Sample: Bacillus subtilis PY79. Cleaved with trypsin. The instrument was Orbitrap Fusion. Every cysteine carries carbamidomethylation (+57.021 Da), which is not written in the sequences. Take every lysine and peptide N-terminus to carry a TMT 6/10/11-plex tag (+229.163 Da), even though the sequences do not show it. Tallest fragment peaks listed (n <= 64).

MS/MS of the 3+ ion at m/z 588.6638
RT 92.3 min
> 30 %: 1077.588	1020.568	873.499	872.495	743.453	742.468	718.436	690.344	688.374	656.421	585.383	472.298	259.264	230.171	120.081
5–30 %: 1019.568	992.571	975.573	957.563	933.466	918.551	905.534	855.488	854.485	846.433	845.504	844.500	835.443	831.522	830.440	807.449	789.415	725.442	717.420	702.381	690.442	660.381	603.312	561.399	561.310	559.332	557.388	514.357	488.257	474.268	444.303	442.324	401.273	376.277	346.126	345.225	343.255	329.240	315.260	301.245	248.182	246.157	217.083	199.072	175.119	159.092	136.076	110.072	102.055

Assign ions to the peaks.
[(102.055, "imm. E"), (120.081, "imm. F"), (175.119, "y1"), (230.171, "tag ion"), (246.157, "y2"), (301.245, "a1"), (329.240, "b1"), (345.225, "y3"), (346.126, "internal SEE"), (442.324, "b2"), (474.268, "y4"), (561.399, "a3"), (603.312, "y5"), (690.344, "y6"), (690.442, "a4"), (718.436, "b4"), (789.415, "y7"), (831.522, "b5"), (846.433, "y8"), (918.551, "b6"), (933.466, "y9"), (957.563, "b7-H2O"), (975.573, "b7")]

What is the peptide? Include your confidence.
VLFEISGVSEEVAR
Conf.: high, 99%
Runners-up: none

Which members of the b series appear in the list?
b1, b2, b4, b5, b6 and b7.